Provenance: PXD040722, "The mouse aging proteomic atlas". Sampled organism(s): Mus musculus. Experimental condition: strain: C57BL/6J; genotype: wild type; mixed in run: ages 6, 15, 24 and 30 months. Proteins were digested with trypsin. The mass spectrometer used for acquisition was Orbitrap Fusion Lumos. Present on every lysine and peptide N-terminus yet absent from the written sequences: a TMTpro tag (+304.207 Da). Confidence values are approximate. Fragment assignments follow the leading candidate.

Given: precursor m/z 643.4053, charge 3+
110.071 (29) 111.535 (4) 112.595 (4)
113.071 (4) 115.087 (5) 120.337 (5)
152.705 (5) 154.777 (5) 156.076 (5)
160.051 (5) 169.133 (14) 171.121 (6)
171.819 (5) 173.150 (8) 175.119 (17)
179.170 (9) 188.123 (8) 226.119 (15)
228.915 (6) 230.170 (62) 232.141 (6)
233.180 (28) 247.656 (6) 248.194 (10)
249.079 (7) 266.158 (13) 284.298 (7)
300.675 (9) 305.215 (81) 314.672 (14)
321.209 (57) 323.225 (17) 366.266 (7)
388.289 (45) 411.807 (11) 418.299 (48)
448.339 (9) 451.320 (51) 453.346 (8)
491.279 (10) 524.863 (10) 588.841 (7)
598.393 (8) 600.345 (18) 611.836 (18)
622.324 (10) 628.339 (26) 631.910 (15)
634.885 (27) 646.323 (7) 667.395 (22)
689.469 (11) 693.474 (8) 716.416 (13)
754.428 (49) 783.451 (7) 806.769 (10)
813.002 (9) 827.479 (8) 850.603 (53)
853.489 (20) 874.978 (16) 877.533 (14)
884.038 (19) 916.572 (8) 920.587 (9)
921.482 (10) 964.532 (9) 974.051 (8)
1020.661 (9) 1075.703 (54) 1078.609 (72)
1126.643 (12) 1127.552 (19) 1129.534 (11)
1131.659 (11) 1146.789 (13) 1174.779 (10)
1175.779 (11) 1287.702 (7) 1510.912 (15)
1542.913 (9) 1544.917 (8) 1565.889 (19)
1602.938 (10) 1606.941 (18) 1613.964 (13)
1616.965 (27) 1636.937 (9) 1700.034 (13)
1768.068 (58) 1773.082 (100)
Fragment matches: [(451.320, "y1 +K"), (667.395, "y3 +ES"), (754.428, "y4 +S"), (853.489, "y5 +V"), (491.279, "y6^2 +Q"), (1078.609, "y7 +P"), (1510.912, "y8 +K"), (418.299, "b1 +L"), (850.603, "b2 +K"), (1075.703, "b4 +PQ"), (1174.779, "b5 +V"), (964.532, "y6-17"), (1146.789, "a5"), (305.215, "intact tag"), (1175.779, "b5 isotope")]
Candidates: {"LKPQVSESK": "firm"}
Modifications: only the fixed ones
Chemical formula: C68[13C]21H153N15[15N]6O24
Calculated monoisotopic mass: 1927.1924 Da
Precursor error: +0.9 ppm
Matched intensity: 32%
Backbone bonds with an ion: 7 of 8
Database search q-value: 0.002
Source protein: Acyl-coenzyme A thioesterase 8 (Acot8, P58137)
Organism: Mus musculus
Precursor neutral mass: 1927.194 Da
Residues whose order the peaks leave open: E7-S8